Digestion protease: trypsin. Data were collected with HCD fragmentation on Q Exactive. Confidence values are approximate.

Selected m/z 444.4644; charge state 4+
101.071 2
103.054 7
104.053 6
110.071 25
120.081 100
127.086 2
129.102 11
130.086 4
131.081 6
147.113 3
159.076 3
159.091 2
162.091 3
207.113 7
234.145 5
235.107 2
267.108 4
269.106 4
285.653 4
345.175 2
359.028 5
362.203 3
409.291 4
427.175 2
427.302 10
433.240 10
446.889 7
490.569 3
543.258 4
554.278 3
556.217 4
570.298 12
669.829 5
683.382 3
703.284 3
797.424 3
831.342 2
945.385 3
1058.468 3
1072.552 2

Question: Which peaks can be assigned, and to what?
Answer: 147.11: y1+, 234.15: y2+, 362.20: y3+, 433.24: y4+, 570.30: y5+, 285.65: y5++, 683.38: y6+, 797.42: y7+, 1072.55: y9+, 669.83: y11++, 446.89: y11+++, 490.57: y12+++, 543.26: y14+++, 235.11: b2+, 703.28: b6+, 129.10: y1-H2O+, 130.09: y1-NH3+, 345.18: y3-NH3+, 207.11: a2+, 131.08: int. SA-CO, 159.08: int. SA, 267.11: int. HE, 269.11: int. MH, 427.18: int. SAMH, 101.07: imm Q, 104.05: imm M, 110.07: imm H, 120.08: imm F

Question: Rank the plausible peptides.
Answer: FSAMHEFQNLHAQSK (99%)

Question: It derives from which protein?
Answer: Glycogen [starch] synthase, muscle (GYS1, P13807), residues 287 to 301.